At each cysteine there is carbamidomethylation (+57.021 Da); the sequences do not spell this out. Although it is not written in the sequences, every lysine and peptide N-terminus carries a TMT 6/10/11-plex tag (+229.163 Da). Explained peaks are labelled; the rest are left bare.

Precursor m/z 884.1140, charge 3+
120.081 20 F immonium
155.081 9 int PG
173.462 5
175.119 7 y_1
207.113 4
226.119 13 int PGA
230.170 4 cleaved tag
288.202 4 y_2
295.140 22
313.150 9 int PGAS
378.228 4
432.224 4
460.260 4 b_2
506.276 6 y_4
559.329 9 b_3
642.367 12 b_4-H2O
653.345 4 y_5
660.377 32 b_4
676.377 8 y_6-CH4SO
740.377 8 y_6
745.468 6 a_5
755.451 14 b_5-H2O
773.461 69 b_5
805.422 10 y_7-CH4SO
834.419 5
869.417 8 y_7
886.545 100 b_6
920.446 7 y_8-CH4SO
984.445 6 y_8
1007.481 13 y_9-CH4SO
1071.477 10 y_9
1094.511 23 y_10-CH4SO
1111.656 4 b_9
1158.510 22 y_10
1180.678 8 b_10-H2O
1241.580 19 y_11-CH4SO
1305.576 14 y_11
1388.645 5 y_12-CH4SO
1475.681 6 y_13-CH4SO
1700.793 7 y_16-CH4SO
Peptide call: ETVTILPGASFFSSDESFAM[Oxidation]IR
Match confidence: very strong, 99%
Mods: oxidation on M20; Molecular formula: C116[13C]4H185N26[15N]O38S; Share of listed intensity explained: 92%; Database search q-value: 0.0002; Species: Homo sapiens

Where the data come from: Origin (species): Homo sapiens. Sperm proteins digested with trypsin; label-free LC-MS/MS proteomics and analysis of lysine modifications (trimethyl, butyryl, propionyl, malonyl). Recorded for this sample: material: sperm from semen; clinical group: normal. The peptides result from digestion with trypsin. Spectra from Orbitrap Fusion, fragmentation method HCD.